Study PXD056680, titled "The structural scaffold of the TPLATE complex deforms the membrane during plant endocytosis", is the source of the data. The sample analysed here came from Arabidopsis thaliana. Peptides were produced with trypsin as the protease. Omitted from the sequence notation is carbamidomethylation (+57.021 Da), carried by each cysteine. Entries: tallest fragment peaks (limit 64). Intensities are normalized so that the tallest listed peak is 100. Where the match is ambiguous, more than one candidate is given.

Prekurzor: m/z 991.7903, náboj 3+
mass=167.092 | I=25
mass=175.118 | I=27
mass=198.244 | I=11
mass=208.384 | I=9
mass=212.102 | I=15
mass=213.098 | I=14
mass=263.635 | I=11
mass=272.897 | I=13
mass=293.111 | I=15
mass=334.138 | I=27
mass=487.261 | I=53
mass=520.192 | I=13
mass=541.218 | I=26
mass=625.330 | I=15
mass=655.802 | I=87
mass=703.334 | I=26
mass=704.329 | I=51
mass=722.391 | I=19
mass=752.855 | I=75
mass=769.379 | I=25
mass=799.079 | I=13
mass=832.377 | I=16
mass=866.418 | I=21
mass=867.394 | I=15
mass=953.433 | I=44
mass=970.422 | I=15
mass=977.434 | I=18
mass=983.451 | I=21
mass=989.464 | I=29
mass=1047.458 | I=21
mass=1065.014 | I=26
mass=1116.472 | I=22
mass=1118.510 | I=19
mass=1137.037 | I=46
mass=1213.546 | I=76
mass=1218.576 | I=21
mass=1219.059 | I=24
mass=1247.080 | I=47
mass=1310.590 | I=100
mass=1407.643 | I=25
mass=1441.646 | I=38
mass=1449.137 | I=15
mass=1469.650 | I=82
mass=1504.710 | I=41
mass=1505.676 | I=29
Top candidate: STYEGYGSPIREEPPPPYSYSEPQSR
Confidence: 99%
Modifications: none; Molecular formula: C132H189N33O46; Explained intensity: 68%; Cleavages seen: 12 of 25; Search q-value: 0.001; Termini: one end was not made by the enzyme
Peaks accounted for:
175.118  y1
293.111  internal-YE
334.138  b3-H2O
487.261  y4
625.330  internal-PIREE
655.802  y11²⁺
703.334  y6
704.329  y12²⁺
752.855  y13²⁺
832.377  b15²⁺
953.433  y8
1065.014  y18²⁺
1137.037  y20²⁺
1213.546  y10
1218.576  y21²⁺
1247.080  y22²⁺
1310.590  y11
1407.643  y12
1441.646  a13
1469.650  b13
1504.710  y13